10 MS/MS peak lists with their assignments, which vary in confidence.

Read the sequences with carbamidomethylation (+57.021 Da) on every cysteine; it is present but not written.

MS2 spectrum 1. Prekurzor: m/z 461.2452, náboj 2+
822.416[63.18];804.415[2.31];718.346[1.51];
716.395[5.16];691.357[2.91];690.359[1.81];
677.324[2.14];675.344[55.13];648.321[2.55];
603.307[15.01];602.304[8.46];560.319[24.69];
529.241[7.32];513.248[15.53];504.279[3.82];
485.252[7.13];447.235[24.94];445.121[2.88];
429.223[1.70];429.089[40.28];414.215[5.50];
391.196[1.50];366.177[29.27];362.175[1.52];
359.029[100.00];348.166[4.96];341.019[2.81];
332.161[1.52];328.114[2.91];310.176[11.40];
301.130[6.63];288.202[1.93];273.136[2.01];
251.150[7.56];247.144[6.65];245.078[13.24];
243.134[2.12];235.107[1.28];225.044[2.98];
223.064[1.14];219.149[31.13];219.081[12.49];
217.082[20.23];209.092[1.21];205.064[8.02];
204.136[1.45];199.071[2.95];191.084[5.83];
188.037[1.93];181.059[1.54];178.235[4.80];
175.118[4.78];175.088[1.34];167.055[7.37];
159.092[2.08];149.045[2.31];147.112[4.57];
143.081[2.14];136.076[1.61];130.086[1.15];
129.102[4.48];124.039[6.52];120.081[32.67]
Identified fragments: imm F at 120.081 | y1-18 at 129.102 | y1-17 at 130.086 | imm Y at 136.076 | y1 at 147.112 | a2 at 219.149 | b2 at 247.144 | y2 at 310.176 | b3 at 362.175 | int DIH at 366.177 | int IHY at 414.215 | y3-18 at 429.223 | y3 at 447.235 | int FDIH at 513.248 | int DIHY at 529.241 | y4 at 560.319 | y5 at 675.344 | y6 at 822.416
Likeliest peptide: VFDIHYK
Estimated confidence: 0.95
Alternatives: none in contention
Order taken from the database: none

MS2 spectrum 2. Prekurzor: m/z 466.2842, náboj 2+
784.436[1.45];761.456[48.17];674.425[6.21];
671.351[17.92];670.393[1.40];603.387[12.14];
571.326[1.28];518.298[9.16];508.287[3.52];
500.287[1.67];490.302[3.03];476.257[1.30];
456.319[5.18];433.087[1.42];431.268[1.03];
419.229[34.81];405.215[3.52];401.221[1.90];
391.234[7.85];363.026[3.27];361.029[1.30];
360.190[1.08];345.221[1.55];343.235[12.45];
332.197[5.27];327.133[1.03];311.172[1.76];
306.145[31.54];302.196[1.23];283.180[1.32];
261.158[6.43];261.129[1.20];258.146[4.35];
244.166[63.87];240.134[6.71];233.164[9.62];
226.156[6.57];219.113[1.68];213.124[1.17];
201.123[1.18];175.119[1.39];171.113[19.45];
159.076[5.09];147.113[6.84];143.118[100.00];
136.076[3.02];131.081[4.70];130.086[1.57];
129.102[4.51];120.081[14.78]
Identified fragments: no assignments
Likeliest peptide: unassigned

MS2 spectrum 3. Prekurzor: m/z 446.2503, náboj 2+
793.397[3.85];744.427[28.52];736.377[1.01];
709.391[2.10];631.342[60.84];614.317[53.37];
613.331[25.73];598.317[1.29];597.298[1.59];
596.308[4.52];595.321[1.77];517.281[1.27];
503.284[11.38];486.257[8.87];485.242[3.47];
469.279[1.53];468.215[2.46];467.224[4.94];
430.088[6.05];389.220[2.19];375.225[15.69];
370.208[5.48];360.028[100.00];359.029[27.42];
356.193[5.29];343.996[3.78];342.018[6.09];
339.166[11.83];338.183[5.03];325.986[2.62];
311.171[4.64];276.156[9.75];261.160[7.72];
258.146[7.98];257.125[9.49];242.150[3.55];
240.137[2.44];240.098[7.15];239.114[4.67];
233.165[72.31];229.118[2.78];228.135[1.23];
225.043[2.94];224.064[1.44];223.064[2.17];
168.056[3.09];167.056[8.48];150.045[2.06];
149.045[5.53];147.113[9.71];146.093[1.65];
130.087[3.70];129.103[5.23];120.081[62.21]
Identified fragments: imm F at 120.081 | y1-18 at 129.103 | y1-17 at 130.087 | y1 at 147.113 | int QV at 228.135 | int VE at 229.118 | a2 at 233.165 | int IQ at 242.150 | int QQ at 257.125 | y2-18 at 258.146 | b2 at 261.160 | y2 at 276.156 | int QQV at 356.193 | int IQQ at 370.208 | y3 at 375.225 | b3 at 389.220 | int IQQV at 469.279 | y4-17 at 486.257 | y4 at 503.284 | b4 at 517.281 | y5-18 at 613.331 | y5-17 at 614.317 | y5 at 631.342 | y6 at 744.427
Likeliest peptide: FIQQVEK
Estimated confidence: 0.95
Alternatives: none in contention
Order taken from the database: none

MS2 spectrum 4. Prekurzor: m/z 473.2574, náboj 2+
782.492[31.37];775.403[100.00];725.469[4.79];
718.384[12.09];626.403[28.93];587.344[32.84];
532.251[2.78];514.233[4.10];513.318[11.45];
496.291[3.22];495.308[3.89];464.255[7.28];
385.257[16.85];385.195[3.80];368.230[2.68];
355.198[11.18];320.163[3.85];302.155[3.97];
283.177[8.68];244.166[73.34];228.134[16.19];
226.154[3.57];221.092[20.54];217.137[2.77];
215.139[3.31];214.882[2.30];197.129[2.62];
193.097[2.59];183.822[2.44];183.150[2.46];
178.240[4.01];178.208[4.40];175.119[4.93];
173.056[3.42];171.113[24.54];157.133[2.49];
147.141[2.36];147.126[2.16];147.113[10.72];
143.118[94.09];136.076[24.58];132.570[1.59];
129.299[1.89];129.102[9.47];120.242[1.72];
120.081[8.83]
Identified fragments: y1-18 at 129.102 | a2 at 143.118 | y1 at 147.113 | b2 at 171.113 | int LT-18 at 197.129 | int LT at 215.139 | y2-18 at 226.154 | b3 at 228.134 | y2 at 244.166 | int LGM at 302.155 | y3-18 at 355.198 | prec-18^2 at 464.255 | y5 at 587.344 | y6 at 718.384 | y7 at 775.403
Likeliest peptide: GLGMLTEPK
Estimated confidence: 0.80
Alternatives: none in contention

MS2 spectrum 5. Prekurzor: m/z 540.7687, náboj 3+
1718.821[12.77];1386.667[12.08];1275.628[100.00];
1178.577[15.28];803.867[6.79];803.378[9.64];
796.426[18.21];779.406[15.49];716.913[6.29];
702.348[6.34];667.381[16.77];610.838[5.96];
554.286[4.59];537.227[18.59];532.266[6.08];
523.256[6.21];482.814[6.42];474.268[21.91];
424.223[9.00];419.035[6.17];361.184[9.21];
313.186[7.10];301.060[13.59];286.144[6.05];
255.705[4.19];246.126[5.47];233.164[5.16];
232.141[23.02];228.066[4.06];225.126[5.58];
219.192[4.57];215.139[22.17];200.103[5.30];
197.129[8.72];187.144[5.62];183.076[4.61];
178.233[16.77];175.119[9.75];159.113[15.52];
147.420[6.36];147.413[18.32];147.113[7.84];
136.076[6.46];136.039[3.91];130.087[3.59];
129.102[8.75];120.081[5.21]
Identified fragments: no assignments
Likeliest peptide: no peptide assigned

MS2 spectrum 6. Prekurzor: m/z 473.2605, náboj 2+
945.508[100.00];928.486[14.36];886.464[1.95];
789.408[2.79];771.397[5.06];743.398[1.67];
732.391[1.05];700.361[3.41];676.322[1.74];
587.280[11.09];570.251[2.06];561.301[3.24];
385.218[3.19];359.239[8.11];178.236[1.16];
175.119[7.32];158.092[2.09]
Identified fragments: y1-17 at 158.092 | y1 at 175.119 | y3 at 359.239 | b3 at 385.218 | y5 at 561.301 | b5-17 at 570.251 | b5 at 587.280 | y6 at 676.322 | b6 at 700.361 | a7 at 743.398 | b7 at 771.397 | y7 at 789.408 | prec at 945.508
Likeliest peptide: RLDSDLAR
Estimated confidence: 0.98
Alternatives: none in contention
Order taken from the database: S4-D5

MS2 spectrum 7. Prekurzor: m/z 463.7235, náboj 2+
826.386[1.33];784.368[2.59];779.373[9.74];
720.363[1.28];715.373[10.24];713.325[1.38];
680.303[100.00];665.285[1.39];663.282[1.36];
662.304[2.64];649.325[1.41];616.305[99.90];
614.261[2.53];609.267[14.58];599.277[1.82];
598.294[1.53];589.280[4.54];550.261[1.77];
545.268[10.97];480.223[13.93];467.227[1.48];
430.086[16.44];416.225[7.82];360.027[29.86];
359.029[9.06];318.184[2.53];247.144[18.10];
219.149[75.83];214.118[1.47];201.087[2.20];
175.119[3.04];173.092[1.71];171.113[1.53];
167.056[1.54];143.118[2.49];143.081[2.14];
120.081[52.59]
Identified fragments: imm F at 120.081 | int VA-28 at 143.118 | int VA at 171.113 | int AE-28 at 173.092 | y1 at 175.119 | int AE at 201.087 | a2 at 219.149 | b2 at 247.144 | b3 at 318.184 | y4-64 at 416.225 | y4 at 480.223 | y5-64 at 545.268 | y5 at 609.267 | y6-64 at 616.305 | b6-18 at 663.282 | y6 at 680.303 | y7-64 at 715.373 | y7 at 779.373
Likeliest peptide: FVAESM[Oxidation]AR
Estimated confidence: 0.90
Alternatives: none in contention
Order taken from the database: S5-A7

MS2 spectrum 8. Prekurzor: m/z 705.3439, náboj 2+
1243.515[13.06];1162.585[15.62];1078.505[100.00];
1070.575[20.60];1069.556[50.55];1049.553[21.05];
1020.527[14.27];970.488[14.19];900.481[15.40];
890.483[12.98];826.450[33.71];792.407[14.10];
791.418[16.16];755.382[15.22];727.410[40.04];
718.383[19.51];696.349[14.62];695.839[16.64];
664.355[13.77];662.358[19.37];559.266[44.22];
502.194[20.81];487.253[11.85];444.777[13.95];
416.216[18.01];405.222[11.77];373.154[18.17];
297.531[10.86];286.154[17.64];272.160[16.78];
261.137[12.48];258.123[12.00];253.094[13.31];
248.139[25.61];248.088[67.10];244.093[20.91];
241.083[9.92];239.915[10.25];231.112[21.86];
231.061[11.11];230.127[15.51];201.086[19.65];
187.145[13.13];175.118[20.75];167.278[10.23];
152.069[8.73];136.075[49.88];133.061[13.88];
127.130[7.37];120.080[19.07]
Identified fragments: no assignments
Likeliest peptide: unknown

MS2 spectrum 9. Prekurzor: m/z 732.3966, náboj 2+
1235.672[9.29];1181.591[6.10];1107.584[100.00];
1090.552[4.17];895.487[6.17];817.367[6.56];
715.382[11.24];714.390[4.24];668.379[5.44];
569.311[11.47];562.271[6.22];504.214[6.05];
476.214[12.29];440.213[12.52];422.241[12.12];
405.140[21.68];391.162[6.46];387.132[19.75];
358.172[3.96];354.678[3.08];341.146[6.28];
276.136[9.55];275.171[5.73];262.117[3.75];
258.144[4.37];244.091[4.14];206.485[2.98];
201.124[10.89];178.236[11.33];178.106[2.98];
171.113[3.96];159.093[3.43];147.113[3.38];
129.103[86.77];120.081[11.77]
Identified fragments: imm F at 120.081 | y1-18 at 129.103 | y1 at 147.113 | a2 at 201.124 | int EN at 244.091 | y2-17 at 258.144 | y2 at 275.171 | int FQ at 276.136 | int PEN at 341.146 | y3 at 422.241 | int PENV at 440.213 | y4 at 569.311 | y5 at 668.379 | b8 at 895.487 | y9-17 at 1090.552 | y9 at 1107.584 | y10 at 1235.672
Likeliest peptide: DLKPENVVFFQK
Estimated confidence: 0.99
Alternatives: none in contention
Order taken from the database: D1-L2, P4-V7

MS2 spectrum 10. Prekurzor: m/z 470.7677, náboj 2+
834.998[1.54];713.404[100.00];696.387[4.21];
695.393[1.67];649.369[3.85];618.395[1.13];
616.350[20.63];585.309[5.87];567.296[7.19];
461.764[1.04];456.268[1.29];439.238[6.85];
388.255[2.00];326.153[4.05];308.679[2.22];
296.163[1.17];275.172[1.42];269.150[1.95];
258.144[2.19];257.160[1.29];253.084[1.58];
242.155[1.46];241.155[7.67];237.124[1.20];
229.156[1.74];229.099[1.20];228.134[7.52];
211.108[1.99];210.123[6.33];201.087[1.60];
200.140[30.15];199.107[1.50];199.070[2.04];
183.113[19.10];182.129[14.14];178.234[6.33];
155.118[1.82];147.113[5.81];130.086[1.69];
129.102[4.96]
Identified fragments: y1-18 at 129.102 | y1-17 at 130.086 | y1 at 147.113 | a2 at 200.140 | b2-18 at 210.123 | b2-17 at 211.108 | b2 at 228.134 | int PM at 229.099 | y2-18 at 257.160 | y2-17 at 258.144 | y2 at 275.172 | y5^2 at 308.679 | int PPM at 326.153 | y3 at 388.255 | int PPML at 439.238 | prec-18^2 at 461.764 | int PPMLQ at 567.296 | y5 at 616.350 | y6 at 713.404
Likeliest peptide: QVPPMLQK
Estimated confidence: 0.85
Alternatives: none in contention
Order taken from the database: Q1-V2, P4-M5

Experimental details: Species in the dataset: Spodoptera frugiperda and Trichoplusia ni. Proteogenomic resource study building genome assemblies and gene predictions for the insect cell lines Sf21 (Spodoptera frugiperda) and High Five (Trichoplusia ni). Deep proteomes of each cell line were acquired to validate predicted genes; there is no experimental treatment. Digestion enzyme: trypsin. Multiply charged fragments may be listed at their singly charged m/z, since the data were charge-deconvoluted.